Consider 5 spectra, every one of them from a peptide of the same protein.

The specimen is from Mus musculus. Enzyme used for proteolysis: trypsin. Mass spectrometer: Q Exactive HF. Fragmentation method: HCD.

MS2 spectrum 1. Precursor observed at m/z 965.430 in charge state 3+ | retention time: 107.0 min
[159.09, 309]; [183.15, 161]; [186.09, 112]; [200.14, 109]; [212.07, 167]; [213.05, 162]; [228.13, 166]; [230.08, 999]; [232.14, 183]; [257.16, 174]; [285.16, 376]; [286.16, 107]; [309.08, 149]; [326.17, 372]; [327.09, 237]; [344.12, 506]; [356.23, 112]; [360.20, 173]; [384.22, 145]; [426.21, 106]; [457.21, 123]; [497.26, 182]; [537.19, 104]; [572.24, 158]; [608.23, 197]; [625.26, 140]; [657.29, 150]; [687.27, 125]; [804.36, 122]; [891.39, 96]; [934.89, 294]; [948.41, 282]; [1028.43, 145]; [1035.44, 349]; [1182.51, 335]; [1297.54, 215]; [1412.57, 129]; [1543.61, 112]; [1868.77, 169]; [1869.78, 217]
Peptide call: DNNLGGAVVWPLDMDDFSGSFC(+57.02)HQGR
Certainty: almost certain
Assignments: b2 (230.08), b3 (344.12), int(NLG) (285.16), int(PLD) (326.17), y9 (1035.44), y10 (1182.51), immonium W (159.09), y16++ (934.89), y8 (948.41), b3-NH3 (327.09), y16 isotope (1869.78), y11 (1297.54), y2 (232.14), y4 (497.26), y3 (360.20), y16 (1868.77), b2-H2O (212.07), int(NL) (228.13), b2-NH3 (213.05), int(PLDMD) (572.24), y5 (657.29), b7-NH3 (625.26), y12 (1412.57), int(PLDMDD) (687.27), b4 (457.21), y6 (804.36), int(QG) (186.09), y13 (1543.61), int(NL-CO) (200.14), int(VW) (286.16), y7 (891.39)

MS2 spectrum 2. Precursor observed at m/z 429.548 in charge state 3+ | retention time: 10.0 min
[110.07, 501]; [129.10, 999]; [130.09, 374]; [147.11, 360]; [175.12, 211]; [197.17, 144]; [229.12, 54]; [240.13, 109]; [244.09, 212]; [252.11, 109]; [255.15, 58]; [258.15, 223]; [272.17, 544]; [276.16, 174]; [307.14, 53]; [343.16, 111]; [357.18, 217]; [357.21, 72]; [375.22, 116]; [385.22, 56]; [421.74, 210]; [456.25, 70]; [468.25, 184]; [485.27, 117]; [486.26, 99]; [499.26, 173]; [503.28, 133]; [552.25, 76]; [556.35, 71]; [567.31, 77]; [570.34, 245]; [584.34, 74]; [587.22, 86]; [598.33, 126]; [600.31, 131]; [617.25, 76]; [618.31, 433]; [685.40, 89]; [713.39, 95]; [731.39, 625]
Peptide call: RDLNVHSASC(+57.02)K
Certainty: almost certain
Assignments: y1-H2O (129.10), immonium H (110.07), y1-NH3 (130.09), y1 (147.11), a5 (570.34), b4 (499.26), b5 (598.33), int(DLN) (343.16), y5 (552.25), b3 (385.22), y2 (307.14)

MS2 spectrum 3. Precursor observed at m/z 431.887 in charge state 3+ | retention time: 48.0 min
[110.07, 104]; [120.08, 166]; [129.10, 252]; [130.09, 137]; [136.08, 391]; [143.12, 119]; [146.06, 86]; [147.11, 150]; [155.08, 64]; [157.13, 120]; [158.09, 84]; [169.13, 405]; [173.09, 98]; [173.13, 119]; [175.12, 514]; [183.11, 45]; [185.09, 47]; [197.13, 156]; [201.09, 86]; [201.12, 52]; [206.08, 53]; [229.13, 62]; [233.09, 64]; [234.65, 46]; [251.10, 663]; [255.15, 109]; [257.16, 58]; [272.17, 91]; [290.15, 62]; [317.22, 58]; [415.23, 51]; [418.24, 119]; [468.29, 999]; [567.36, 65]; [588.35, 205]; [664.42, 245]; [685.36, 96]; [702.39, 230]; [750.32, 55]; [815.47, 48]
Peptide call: DYEALNGLKDR
Certainty: almost certain
Assignments: a2 (251.10), y1 (175.12), immonium Y (136.08), y6 (702.39), y5 (588.35), y3 (418.24), y6-NH3 (685.36), y1-NH3 (158.09), y2 (290.15), y4-H2O++ (257.16), y7 (815.47)

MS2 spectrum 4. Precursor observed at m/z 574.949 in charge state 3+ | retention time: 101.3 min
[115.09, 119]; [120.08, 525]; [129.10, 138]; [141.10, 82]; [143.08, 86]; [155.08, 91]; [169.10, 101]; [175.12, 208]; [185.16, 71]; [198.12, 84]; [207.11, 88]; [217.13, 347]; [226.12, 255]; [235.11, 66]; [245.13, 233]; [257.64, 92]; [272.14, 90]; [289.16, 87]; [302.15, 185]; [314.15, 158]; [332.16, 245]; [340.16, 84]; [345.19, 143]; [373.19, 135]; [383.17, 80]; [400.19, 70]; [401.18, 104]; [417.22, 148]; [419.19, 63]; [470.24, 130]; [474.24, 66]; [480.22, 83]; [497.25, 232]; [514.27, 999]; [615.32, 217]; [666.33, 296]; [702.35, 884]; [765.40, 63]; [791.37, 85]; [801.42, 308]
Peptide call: FGPAPFSSMVSTPQNR
Certainty: highly likely
Not ruled out: FGPAPFSAM(+15.99)VSTPQNR [less likely]
The evidence is split between these peptides.
Assignments (first sequence): y4 (514.27), y6 (702.35), immonium F (120.08), int(PF-CO) (217.13), y7 (801.42), int(PQ) (226.12), int(PFS) (332.16), int(PF) (245.13), y4-NH3 (497.25), y5 (615.32), y1 (175.12), b3 (302.15), int(PFS-H2O) (314.15), y3 (417.22), a4 (345.19), b4 (373.19), b5 (470.24), int(PA) (169.10), y4++ (257.64), int(GP) (155.08), y2-NH3 (272.14), int(FS-CO) (207.11), y2 (289.16), b8 (791.37), int(PQ-CO) (198.12), int(PQN) (340.16), int(PA-CO) (141.10), y3-NH3 (400.19), int(FS) (235.11), int(PFSS) (419.19)

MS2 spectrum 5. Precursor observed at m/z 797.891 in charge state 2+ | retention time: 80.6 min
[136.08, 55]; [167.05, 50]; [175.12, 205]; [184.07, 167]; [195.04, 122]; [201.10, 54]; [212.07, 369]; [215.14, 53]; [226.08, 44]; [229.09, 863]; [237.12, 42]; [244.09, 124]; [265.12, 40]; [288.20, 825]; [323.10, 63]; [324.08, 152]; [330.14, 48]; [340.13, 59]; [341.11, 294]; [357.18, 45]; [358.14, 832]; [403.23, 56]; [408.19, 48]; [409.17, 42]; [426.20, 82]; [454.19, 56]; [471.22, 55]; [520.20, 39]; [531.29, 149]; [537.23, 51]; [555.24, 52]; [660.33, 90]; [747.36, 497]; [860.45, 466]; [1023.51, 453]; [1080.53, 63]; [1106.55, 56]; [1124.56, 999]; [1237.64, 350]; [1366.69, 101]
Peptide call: NNEITYLSEQDLR
Certainty: almost certain
Assignments: y9 (1124.56), b2 (229.09), b3 (358.14), y2 (288.20), y6 (747.36), y7 (860.45), y8 (1023.51), b2-NH3 (212.07), y10 (1237.64), b3-NH3 (341.11), y1 (175.12), y4 (531.29), int(NE) (244.09), y11 (1366.69), y5 (660.33), b3-H2O (340.13), y3 (403.23), b4-NH3 (454.19), y9-H2O (1106.55), immonium Y (136.08), b4 (471.22), a2 (201.10), int(IT) (215.14), b5-NH3 (555.24), a3 (330.14), int(NEI) (357.18), int(NE-H2O) (226.08), int(TY-CO) (237.12), int(TY) (265.12)

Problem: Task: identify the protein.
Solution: Chitinase-like protein 4 (Chil4, Q91Z98).

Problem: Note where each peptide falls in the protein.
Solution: NNEITYLSEQDLR (63-75), DYEALNGLKDR (76-86), FGPAPFSSMVSTPQNR (101-116), DNNLGGAVVWPLDMDDFSGSFCHQGR (351-376), RDLNVHSASCK (385-395).

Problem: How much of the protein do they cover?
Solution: Coverage: 77 of 402 residues, 19%.